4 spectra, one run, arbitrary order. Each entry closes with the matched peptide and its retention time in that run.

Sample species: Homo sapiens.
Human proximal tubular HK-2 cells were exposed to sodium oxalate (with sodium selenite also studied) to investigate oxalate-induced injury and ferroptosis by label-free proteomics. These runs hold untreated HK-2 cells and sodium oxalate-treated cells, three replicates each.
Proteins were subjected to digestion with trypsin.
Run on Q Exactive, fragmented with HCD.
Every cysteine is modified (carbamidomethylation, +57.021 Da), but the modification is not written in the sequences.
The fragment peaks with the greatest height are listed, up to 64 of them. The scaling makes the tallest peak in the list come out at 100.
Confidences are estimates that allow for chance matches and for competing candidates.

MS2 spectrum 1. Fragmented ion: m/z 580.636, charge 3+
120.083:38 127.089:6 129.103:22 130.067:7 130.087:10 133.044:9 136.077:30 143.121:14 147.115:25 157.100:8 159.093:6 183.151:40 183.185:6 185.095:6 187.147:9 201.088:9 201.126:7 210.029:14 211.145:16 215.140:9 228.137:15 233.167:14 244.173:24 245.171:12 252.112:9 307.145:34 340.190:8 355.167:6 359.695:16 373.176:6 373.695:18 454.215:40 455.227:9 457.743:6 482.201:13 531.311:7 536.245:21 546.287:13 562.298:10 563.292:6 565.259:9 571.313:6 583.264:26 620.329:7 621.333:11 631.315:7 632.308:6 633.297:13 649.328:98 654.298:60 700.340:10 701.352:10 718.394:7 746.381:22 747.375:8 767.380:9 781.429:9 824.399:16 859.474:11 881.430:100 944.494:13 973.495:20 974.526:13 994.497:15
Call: DKEYLPIGGLAEFCK 0.99
Identified fragments: 147.115 is y_1 | 307.145 is y_2 | 454.215 is y_3 | 583.264 is y_4 | 654.298 is y_5 | 767.380 is y_6 | 824.399 is y_7 | 881.430 is y_8 | 994.497 is y_9 | 546.287 is y_10²⁺ | 373.176 is b_3 | 536.245 is b_4 | 649.328 is b_5 | 746.381 is b_6 | 373.695 is b_6²⁺ | 859.474 is b_7 | 973.495 is b_9 | 129.103 is y_1-H2O | 130.087 is y_1-NH3 | 565.259 is y_4-H2O | 355.167 is b_3-H2O | 631.315 is b_5-H2O | 632.308 is b_5-NH3 | 621.333 is a_5 | 183.151 is LP-CO internal | 201.088 is AE internal | 211.145 is LP internal | 228.137 is IGG internal | 120.083 is F immonium | 133.044 is C(cam) immonium | 136.077 is Y immonium
Elution time: 85.3 minutes

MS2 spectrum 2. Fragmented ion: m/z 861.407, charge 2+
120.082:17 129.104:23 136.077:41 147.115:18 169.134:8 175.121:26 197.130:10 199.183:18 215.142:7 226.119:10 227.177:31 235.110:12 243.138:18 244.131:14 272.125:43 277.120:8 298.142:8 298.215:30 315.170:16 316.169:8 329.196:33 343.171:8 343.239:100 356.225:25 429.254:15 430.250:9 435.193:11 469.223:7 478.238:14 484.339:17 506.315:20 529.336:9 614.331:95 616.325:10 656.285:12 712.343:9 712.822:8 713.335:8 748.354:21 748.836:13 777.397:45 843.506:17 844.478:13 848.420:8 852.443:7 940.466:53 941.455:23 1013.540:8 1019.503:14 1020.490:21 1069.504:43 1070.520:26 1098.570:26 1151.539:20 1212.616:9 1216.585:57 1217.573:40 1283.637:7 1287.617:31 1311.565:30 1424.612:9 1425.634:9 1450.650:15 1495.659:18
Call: DGVYAFEYYPSTPGR 0.99
Identified fragments: 175.121 is y_1 | 329.196 is y_3 | 430.250 is y_4 | 614.331 is y_6 | 777.397 is y_7 | 940.466 is y_8 | 1069.504 is y_9 | 1216.585 is y_10 | 1287.617 is y_11 | 272.125 is b_3 | 435.193 is b_4 | 244.131 is a_3 | 120.082 is F immonium | 136.077 is Y immonium
Elution time: 64.8 minutes

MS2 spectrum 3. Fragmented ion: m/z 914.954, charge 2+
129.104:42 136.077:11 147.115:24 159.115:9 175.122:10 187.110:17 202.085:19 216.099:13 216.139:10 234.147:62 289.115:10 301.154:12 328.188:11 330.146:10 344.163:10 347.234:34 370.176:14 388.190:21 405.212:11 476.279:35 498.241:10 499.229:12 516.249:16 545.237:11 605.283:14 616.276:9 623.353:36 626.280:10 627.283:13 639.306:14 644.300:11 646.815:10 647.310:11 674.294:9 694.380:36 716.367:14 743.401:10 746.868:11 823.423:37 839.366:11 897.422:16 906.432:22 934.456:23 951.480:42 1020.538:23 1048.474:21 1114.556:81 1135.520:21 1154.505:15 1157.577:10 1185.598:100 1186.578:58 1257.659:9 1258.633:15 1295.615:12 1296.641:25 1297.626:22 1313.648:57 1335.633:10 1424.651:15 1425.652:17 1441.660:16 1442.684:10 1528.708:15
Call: VSNSQQAYQEAFEISK 0.99
Identified fragments: 147.115 is y_1 | 234.147 is y_2 | 347.234 is y_3 | 476.279 is y_4 | 623.353 is y_5 | 694.380 is y_6 | 823.423 is y_7 | 951.480 is y_8 | 1114.556 is y_9 | 1185.598 is y_10 | 1313.648 is y_11 | 1528.708 is y_13 | 187.110 is b_2 | 301.154 is b_3 | 388.190 is b_4 | 516.249 is b_5 | 644.300 is b_6 | 1135.520 is b_10 | 129.104 is y_1-H2O | 216.139 is y_2-H2O | 934.456 is y_8-NH3 | 1295.615 is y_11-H2O | 1296.641 is y_11-NH3 | 1424.651 is y_12-NH3 | 370.176 is b_4-H2O | 498.241 is b_5-H2O | 499.229 is b_5-NH3 | 626.280 is b_6-H2O | 627.283 is b_6-NH3 | 1335.633 is b_12-H2O | 159.115 is a_2 | 906.432 is p-NH3²⁺ | 202.085 is SN internal | 216.099 is SQ internal | 330.146 is NSQ internal | 344.163 is SQQ internal | 136.077 is Y immonium | 1425.652 is y_12-NH3+i
Elution time: 35.8 minutes

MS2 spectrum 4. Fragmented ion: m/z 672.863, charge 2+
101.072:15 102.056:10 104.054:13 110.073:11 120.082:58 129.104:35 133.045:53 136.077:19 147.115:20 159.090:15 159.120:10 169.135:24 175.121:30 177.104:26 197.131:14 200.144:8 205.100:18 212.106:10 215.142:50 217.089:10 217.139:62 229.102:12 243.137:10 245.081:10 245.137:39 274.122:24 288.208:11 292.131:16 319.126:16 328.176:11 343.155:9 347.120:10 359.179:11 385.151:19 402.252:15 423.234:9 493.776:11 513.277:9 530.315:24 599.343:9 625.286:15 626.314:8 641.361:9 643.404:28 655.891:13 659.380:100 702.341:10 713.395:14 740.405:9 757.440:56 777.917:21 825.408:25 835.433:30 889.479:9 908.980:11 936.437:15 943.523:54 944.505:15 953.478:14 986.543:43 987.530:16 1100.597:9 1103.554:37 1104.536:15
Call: LMNPMVPGLTGSK 0.99
Identified fragments: 147.115 is y_1 | 659.380 is y_7 | 986.543 is y_10 | 493.776 is y_10²⁺ | 1100.597 is y_11 | 245.137 is b_2 | 359.179 is b_3 | 129.104 is y_1-H2O | 641.361 is y_7-H2O | 217.139 is a_2 | 328.176 is PMV internal | 104.054 is M immonium
Elution time: 61.9 minutes